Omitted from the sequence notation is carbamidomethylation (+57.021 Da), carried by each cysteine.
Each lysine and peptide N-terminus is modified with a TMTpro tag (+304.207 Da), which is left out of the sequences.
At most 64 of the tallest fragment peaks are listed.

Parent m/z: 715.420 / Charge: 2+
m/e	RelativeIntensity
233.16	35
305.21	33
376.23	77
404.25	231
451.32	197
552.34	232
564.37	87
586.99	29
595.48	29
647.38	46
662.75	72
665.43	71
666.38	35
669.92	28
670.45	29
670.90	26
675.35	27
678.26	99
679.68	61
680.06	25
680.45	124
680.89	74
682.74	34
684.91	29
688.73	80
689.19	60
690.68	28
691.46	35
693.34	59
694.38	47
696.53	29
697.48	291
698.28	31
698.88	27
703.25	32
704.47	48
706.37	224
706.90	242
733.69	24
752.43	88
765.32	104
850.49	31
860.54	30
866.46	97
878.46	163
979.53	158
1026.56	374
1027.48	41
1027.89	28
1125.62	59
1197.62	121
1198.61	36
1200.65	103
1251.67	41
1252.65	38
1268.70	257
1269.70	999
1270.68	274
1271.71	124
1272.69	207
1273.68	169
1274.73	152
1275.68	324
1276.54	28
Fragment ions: 451.32 -> y1 +K | 552.34 -> y2 +T | 665.43 -> y3 +I | 752.43 -> y4 +S | 866.46 -> y5 +N | 1026.56 -> y6 +C | 404.25 -> b1 +V | 564.37 -> b2 +C | 678.26 -> b3 +N | 765.32 -> b4 +S | 878.46 -> b5 +I | 979.53 -> b6 +T | 647.38 -> y3-H2O | 860.54 -> b5-H2O | 376.23 -> a1 | 850.49 -> a5 | 706.37 -> precursor-H2O^2+ | 666.38 -> y3 13C | 1027.48 -> y6 13C
Candidate sequences:
- VCNSITK (confidence 0.99)
Monoisotopic mass: 1428.8256 Da; Intensity explained: 34%; Cleavages seen: 6 of 6; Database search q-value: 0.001; Protein match: Dipeptide-binding ABC transporter, periplasmic substrate-binding component (KY5_5211, A0A291QEU3); Location: 400-406; Taxon: Streptomyces formicae; Neutral mass: 1428.825 Da; Order taken from the database: none

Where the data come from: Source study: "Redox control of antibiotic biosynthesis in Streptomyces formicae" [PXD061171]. The material is from Streptomyces formicae. Protein cleavage by trypsin. Instrument: Orbitrap Eclipse (fragmentation by CID). Fragment m/z values are accurate only to about 0.5.